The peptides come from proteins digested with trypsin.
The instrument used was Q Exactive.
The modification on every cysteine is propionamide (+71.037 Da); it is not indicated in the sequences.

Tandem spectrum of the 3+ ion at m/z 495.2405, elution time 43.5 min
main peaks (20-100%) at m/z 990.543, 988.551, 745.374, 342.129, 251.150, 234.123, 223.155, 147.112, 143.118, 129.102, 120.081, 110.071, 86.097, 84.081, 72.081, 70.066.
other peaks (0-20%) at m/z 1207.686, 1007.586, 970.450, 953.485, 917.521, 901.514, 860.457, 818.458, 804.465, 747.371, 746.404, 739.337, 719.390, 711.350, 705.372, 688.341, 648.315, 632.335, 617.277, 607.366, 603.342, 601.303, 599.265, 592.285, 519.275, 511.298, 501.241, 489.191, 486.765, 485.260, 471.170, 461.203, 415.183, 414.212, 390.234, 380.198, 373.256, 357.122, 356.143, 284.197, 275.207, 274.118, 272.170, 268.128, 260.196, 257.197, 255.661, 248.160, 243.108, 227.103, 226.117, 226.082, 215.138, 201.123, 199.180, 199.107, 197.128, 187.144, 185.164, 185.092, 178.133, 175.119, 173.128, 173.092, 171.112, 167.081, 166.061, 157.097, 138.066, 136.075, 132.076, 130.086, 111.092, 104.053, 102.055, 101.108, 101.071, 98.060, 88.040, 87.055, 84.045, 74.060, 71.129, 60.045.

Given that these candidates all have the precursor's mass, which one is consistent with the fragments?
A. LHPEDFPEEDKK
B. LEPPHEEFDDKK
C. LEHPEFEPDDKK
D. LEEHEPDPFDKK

Answer: A

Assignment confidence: near certain
What each peak is:
147.112 y1
74.060 y1++
275.207 y2
390.234 y3
519.275 y4
648.315 y5
745.374 y6
617.277 y10++
251.150 b2
739.337 b6
129.102 y1-H2O
130.086 y1-NH3
257.197 y2-H2O
223.155 a2
342.129 int PED
356.143 int PEE
471.170 int PEED
599.265 int PEEDK
70.066 imm. P
84.045 imm. E-H2O
84.081 imm. K-NH3
86.097 imm. L/I
88.040 imm. D
101.108 imm. K
102.055 imm. E
110.071 imm. H
120.081 imm. F